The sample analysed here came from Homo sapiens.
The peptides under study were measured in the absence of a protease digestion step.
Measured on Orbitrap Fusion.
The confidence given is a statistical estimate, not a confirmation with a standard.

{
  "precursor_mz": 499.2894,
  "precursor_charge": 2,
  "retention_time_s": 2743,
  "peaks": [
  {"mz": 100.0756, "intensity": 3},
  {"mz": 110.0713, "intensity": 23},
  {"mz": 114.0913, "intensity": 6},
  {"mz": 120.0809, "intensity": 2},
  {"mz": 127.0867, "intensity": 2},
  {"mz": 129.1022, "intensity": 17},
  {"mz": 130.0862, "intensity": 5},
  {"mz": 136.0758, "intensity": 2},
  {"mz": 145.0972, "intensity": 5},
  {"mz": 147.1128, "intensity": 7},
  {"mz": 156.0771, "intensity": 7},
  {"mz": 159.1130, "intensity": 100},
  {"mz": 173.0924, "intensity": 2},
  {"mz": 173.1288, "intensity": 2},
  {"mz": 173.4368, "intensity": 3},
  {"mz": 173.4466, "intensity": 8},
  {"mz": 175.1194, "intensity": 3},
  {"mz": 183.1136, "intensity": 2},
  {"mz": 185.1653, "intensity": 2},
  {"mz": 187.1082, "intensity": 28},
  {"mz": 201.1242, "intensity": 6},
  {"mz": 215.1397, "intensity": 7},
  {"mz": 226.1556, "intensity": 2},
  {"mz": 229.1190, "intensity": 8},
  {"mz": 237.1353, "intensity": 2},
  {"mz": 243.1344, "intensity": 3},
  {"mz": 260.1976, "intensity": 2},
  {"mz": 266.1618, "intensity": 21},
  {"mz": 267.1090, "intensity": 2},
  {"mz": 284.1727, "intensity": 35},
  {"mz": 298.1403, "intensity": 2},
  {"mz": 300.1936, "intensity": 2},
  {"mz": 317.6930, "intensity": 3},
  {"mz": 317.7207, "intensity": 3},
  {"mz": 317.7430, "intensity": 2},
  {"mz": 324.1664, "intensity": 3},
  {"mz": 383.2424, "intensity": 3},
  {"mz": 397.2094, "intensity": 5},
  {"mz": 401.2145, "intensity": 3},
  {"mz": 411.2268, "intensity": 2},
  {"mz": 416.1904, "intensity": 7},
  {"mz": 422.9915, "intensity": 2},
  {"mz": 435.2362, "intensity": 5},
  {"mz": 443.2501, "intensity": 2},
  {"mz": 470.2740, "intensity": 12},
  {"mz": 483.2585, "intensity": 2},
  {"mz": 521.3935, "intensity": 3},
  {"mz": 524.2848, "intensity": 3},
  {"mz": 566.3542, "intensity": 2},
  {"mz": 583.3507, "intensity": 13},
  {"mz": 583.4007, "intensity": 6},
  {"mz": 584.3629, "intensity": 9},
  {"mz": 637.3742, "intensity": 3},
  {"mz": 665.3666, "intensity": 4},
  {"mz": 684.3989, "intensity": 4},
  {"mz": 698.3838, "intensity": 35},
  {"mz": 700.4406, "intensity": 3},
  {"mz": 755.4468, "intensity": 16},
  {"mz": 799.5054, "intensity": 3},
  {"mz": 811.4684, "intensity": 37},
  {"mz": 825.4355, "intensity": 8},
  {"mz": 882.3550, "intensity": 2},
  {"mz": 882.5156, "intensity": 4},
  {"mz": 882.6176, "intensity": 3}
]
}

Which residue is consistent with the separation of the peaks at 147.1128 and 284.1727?
A residue mass of 137.0589, that of histidine (H), matches the observed gap of 137.0599.

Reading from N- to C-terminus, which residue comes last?
It is lysine (K).

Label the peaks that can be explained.
imm. H (110.0713), y1-H2O (129.1022), y1-NH3 (130.0862), y1 (147.1128), a2 (159.1130), LS-CO internal (173.1288), LS-H2O internal (183.1136), b2 (187.1082), LS internal (201.1242), LD internal (229.1190), VH internal (237.1353), y2-H2O (266.1618), y2 (284.1727), b3 (300.1936), SVH internal (324.1664), y3 (383.2424), b4-H2O (397.2094), y4 (470.2740), y5 (583.3507), y6 (698.3838), y7 (811.4684)

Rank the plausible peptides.
SVLDLSVHK
Confidence: 99%
Next best: none

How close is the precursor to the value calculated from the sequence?
Calculated m/z 499.2875 implies an error of +3.9 ppm.

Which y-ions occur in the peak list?
y1, y2, y3, y4, y5, y6 and y7.

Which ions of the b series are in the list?
b2 and b3.